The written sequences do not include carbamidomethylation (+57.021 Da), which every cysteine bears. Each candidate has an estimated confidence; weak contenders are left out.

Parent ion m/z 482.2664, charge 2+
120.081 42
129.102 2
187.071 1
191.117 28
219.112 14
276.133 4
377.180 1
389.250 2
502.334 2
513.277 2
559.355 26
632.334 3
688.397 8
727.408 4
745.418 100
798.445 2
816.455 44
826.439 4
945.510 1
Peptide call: FAGEGLRTL (confidence 0.99)
Theoretical neutral mass: 962.5185 Da
Matched intensity: 96%
Bonds covered: 6 of 8
Neutral mass: 962.518 Da
Order not fixed by the main ion series: R7-L9
Fragment annotation:
- 389.25: y3
- 502.33: y4
- 559.36: y5
- 688.40: y6
- 745.42: y7
- 816.46: y8
- 219.11: b2
- 276.13: b3
- 727.41: y7-H2O
- 798.45: y8-H2O
- 191.12: a2
- 187.07: internal GE
- 120.08: imm. F

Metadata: The sample: organism: Homo sapiens infected with Mycobacterium bovis BCG; strain: THP-1; material: macrophage-like cells (PMA-differentiated); treatment: infection with BCG-GFP; extract: HLA class I-bound peptides (W6/32 immunoprecipitation); fraction: pooled odd HPLC fractions. Sample preparation did not include digestion with a protease. Acquisition instrument: Orbitrap Fusion Lumos.